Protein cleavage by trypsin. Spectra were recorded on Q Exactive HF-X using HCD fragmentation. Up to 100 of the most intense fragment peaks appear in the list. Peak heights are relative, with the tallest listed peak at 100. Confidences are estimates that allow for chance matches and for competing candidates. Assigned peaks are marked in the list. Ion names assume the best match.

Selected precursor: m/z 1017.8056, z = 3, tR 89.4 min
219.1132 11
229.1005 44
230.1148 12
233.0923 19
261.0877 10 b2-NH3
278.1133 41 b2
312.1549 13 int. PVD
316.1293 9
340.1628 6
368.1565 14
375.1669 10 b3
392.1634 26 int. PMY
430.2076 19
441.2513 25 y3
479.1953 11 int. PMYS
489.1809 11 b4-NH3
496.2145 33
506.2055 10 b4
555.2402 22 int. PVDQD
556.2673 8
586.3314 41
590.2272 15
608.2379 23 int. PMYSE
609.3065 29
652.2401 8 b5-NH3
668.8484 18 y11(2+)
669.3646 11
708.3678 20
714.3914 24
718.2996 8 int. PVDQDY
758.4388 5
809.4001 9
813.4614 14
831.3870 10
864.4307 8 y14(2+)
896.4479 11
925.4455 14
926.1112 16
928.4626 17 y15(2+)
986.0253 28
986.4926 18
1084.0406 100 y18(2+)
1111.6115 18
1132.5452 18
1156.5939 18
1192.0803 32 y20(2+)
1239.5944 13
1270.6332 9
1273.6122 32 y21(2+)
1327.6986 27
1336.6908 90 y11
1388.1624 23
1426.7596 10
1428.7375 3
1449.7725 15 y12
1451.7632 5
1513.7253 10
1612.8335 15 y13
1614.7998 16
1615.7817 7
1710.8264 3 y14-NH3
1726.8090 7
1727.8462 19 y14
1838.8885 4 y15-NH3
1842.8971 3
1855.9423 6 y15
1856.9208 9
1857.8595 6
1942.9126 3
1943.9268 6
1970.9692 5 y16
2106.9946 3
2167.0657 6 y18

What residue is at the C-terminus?
K, that is, lysine.

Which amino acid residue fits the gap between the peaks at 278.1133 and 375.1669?
With a residue mass of 97.0528, proline (P) matches the gap of 97.0536.

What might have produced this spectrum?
{"YNPMYSEPVDQDYLPEELRGVDFFK": "firm"}

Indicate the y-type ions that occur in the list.
y3, y11, y12, y13, y14, y15, y16, y18, y20 and y21.

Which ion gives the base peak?
The annotation at m/z 1084.0406 is y18(2+), which stands for the last 18 residues (PVDQDYLPEELRGVDFFK), charge 2+.

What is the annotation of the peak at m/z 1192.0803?
The peak at m/z 1192.0803 is the ion y20(2+), which here means the last 20 residues (SEPVDQDYLPEELRGVDFFK), charge 2+.